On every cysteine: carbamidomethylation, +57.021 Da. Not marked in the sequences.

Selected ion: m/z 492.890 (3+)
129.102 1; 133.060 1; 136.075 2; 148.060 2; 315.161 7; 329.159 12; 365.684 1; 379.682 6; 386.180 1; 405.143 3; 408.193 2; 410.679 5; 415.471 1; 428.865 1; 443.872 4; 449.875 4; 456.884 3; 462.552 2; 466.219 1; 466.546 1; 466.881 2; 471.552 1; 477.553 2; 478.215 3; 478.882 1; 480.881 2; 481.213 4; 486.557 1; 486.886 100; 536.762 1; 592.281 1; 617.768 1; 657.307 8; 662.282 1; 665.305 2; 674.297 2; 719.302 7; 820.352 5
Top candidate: YERAHTGEKPCE, fairly confident, 90%
Chemical formula: C61H93N19O22S | Theoretical neutral mass: 1475.6463 Da | Matched intensity: 76% | Neutral mass: 1475.648 Da | Stretches of unproven order: Y1-H5, E8-K9, P10-C11
Fragment ions:
129.102 1 <none>; 133.060 1 <none>; 136.075 2 <imm(Y)>; 148.060 2 <y1>; 315.161 7 <none>; 329.159 12 <b5^2>; 365.684 1 <none>; 379.682 6 <b6^2>; 386.180 1 <none>; 405.143 3 <y3>; 408.193 2 <b7^2>; 410.679 5 <y7^2>; 415.471 1 <none>; 428.865 1 <none>; 443.872 4 <none>; 449.875 4 <none>; 456.884 3 <none>; 462.552 2 <none>; 466.219 1 <none>; 466.546 1 <none>; 466.881 2 <none>; 471.552 1 <none>; 477.553 2 <none>; 478.215 3 <none>; 478.882 1 <none>; 480.881 2 <none>; 481.213 4 <none>; 486.557 1 <none>; 486.886 100 <p-H2O^3>; 536.762 1 <b9^2>; 592.281 1 <none>; 617.768 1 <none>; 657.307 8 <b5>; 662.282 1 <y5>; 665.305 2 <b11^2>; 674.297 2 <none>; 719.302 7 <y6>; 820.352 5 <y7>

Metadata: Conditions of this sample: run type: standard. Acquired with HCD fragmentation. Origin: chemical peptide synthesis.